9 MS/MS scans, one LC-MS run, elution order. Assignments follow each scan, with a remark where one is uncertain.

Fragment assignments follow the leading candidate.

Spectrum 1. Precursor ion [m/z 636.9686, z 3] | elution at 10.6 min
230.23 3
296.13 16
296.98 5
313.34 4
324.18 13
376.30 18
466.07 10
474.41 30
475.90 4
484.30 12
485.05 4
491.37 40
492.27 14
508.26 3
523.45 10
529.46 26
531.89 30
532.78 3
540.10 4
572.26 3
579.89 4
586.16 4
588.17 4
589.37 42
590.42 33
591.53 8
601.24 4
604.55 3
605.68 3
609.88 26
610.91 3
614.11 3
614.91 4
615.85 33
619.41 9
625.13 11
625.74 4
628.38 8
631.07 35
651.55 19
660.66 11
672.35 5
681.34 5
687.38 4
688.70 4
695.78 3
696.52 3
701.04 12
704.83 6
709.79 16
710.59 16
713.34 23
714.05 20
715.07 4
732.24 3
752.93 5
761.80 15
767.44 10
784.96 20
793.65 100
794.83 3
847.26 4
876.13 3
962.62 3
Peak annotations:
376.30	y1
491.37	y2
590.42	y3
531.89	y5++
589.37	y6++
713.34	y8++
793.65	y9++
529.46	y9+++
324.18	b2
484.30	b3
732.24	b5
847.26	b6
660.66	b8++
709.79	b9++
767.44	b10++
651.55	b8-H2O++
701.04	b9-H2O++
296.13	a2
474.41	y4++ or y2-NH3
492.27	y2 isotope
591.53	y3 isotope
Best match: C[+57.0215]YC[+57.0215]M[+15.9949]TDDK[+229.1629]VDK[+229.1629]
Probability correct: 99%
Close rivals: none
Calculated mass: 1907.8833 Da | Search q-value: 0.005

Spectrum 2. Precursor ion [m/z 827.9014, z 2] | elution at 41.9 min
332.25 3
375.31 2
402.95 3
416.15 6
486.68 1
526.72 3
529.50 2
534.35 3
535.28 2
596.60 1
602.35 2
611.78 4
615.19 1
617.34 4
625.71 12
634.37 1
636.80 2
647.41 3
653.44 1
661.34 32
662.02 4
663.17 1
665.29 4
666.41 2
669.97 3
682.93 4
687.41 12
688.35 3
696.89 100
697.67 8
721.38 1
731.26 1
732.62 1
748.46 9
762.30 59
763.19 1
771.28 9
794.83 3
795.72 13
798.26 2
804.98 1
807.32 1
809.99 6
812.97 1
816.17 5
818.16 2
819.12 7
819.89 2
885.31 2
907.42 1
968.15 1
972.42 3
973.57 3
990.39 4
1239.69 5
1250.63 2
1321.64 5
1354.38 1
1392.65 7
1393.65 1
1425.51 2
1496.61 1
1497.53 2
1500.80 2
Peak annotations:
665.29	y6
1239.69	y11
416.15	b2
687.41	b4
990.39	b7
1250.63	b9
625.71	b9++
1321.64	b10
661.34	b10++
1392.65	b11
696.89	b11++
762.30	b12++
798.26	b5-H2O
972.42	b7-H2O
819.12	precursor-H2O++
666.41	y6 isotope
688.35	b4 isotope
1393.65	b11 isotope
Best match: [+229.1629]-ADRDESSPYAAML
Probability correct: 99%
Close rivals: none
Calculated mass: 1653.7871 Da | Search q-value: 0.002

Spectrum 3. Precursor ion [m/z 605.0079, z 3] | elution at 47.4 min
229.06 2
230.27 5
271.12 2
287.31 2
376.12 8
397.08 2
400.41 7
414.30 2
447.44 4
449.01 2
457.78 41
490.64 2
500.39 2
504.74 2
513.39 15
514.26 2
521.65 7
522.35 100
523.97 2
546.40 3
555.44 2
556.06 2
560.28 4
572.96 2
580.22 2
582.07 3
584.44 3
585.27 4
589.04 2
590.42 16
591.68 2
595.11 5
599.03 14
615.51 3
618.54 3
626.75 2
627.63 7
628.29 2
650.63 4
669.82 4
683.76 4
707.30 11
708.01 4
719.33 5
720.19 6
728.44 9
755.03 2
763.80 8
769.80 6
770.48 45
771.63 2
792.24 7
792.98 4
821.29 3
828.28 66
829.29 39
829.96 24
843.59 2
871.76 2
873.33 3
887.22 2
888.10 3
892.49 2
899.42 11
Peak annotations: no ion series assigned
Best match: none found

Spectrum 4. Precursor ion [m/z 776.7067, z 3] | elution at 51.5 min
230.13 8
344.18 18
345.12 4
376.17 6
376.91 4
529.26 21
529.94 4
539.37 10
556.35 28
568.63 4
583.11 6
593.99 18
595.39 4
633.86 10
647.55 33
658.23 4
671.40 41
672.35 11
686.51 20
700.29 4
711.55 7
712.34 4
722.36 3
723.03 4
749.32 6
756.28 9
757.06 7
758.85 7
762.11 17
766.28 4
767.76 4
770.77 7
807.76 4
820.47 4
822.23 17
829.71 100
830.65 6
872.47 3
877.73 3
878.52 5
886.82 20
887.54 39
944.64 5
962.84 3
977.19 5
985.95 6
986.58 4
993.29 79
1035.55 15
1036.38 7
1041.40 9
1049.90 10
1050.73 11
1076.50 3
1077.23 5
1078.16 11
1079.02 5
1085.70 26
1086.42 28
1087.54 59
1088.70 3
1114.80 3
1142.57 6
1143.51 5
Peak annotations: no ion series assigned
Best match: unassigned

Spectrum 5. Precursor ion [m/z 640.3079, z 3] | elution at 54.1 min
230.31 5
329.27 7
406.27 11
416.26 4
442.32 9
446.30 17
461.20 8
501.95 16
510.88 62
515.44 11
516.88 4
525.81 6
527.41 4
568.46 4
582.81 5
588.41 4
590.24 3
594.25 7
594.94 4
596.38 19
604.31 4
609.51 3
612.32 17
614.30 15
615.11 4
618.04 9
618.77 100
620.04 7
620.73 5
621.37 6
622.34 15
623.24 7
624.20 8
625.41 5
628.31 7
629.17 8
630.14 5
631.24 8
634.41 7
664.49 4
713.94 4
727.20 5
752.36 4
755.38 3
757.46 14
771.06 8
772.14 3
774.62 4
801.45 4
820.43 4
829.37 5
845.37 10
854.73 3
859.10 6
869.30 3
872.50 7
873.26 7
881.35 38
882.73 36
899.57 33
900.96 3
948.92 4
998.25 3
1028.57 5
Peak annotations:
406.27	y4
614.30	y6
446.30	y8++
510.88	y9++
568.46	y10++
752.36	y14++
416.26	b1
515.44	b2
899.57	b6
1028.57	b7
757.46	b11++
501.95	y9-H2O++
596.38	b3-H2O or y6-H2O
615.11	y6 isotope
Best match: [+229.1629]-WVVIGDENYGEGSSR with a sodium ion in place of a proton (+21.982 Da) (unlocalised)
Probability correct: 90%
Close rivals: none

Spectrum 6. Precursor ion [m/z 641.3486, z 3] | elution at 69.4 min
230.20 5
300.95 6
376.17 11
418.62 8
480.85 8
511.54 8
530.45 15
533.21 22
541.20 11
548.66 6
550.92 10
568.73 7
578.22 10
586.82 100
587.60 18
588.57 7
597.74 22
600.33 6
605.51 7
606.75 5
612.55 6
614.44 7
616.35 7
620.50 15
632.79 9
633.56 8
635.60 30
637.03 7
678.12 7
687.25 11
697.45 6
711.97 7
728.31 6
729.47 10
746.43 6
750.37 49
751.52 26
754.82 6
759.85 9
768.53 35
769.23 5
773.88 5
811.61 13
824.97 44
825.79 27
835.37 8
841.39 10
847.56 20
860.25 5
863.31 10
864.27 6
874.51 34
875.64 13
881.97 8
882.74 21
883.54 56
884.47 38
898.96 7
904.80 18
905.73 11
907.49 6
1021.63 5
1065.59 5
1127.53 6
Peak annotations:
750.37	y6
541.20	y9++
597.74	y10++
811.61	y15++
600.33	b4
728.31	b6
841.39	b7
586.82	b10++
687.25	b12++
768.53	b13++
824.97	b14++
874.51	b15++
635.60	precursor-H2O+++
751.52	y6 isotope
Best match: [+229.1629]-AANNGALPPDLSYIVR, carrying a sodium ion in place of a proton (+21.982 Da) at an undetermined site
Probability correct: 40%
Close rivals: none

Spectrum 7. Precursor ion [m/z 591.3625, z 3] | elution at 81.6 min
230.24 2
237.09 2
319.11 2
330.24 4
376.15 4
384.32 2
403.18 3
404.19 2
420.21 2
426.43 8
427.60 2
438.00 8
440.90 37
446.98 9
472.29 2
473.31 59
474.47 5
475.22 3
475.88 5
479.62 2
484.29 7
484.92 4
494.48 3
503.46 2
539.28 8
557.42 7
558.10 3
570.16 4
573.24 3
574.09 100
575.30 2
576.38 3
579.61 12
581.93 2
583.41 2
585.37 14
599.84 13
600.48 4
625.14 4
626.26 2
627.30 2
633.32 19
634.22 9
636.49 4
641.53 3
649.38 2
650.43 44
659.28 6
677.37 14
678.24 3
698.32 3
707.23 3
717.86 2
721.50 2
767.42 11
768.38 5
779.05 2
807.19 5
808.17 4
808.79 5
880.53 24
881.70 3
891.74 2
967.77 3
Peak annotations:
376.15	y1
473.31	y2
677.37	y4
403.18	y5++
446.98	y6++
721.50	y11++
557.42	b3
767.42	b5
880.53	b6
440.90	b6++
484.29	b7++
650.43	b10++
585.37	precursor-H2O+++
474.47	y2 isotope
678.24	y4 isotope
768.38	b5 isotope
881.70	b6 isotope
Best match: [+229.1629]-TIIPLISQCTPK[+229.1629]
Probability correct: 99%
Close rivals: none
Calculated mass: 1771.0683 Da

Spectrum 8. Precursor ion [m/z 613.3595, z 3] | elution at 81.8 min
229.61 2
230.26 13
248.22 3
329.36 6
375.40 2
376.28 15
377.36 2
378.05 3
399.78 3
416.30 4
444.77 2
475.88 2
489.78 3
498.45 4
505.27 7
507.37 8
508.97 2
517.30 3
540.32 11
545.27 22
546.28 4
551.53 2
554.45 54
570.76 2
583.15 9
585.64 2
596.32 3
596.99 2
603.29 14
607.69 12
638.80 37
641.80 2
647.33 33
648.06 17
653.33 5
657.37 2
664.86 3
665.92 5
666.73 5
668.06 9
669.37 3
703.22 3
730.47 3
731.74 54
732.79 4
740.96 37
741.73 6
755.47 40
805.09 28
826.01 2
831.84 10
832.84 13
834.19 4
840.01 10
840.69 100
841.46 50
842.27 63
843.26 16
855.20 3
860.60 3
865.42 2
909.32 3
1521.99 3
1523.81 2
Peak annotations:
376.28	y1
505.27	y2
498.45	y6++
583.15	y8++
647.33	y9++
755.47	y11++
416.30	b2
545.27	b3
730.47	b5
554.45	b8++
731.74	b11++
865.42	y5-NH3
517.30	a3
638.80	y9-H2O++ or y9-NH3++
607.69	precursor-H2O+++
377.36	y1 isotope
546.28	b3 isotope
Best match: [+229.1629]-VSEQGLIEILEK[+229.1629] with a sodium ion in place of a proton (+21.982 Da); the site is not settled
Probability correct: 90%
Close rivals: none
Protein's organism: Mus musculus

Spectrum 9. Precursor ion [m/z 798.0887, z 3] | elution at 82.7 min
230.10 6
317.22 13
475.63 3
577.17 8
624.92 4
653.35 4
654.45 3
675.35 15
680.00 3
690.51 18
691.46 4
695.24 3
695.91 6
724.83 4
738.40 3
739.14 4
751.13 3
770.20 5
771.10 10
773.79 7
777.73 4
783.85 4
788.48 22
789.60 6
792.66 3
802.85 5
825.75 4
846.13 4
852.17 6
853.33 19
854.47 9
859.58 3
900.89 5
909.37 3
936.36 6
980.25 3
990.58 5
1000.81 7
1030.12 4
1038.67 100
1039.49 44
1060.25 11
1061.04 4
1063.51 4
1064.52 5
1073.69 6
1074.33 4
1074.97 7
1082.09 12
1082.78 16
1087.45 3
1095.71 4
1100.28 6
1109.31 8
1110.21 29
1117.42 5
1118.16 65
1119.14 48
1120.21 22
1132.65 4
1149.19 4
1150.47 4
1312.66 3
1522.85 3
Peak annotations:
675.35	y6
788.48	y7
852.17	y15++
1038.67	y18++
317.22	b1
577.17	b3
690.51	b4
853.33	b5
1063.51	b7
859.58	b13++
1000.81	b16++
1074.33	b17++
1312.66	y12-NH3
1109.31	y10 or b18++
691.46	b4 isotope
789.60	y7 isotope
854.47	b5 isotope
Best match: [+229.1629]-SPYLYPLYGLGELPQGFAR, carrying a sodium ion in place of a proton (+21.982 Da) at an undetermined site
Probability correct: 40%
Close rivals: none

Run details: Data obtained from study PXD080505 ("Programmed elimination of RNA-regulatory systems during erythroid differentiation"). The study's record names Homo sapiens and Mus musculus. The study asks how the CTLH (GID) ubiquitin ligase complex, directed by YPEL5, eliminates RNA-regulatory proteins during late erythropoiesis. These runs are the 12 basic reversed-phase fractions of one TMT-multiplexed proteomics experiment on sorted blood reticulocytes, apparently comparing mice deficient in UBE2H or MAEA (CTLH pathway components) with controls. Sample conditions: material: sorted blood reticulocytes; method: TMT multiplexed, SPS-MS3 with FAIMS; fraction: BPRP fraction 06. Digestion: trypsin. Frag. method: CID. Fragment m/z values are accurate only to about 0.5.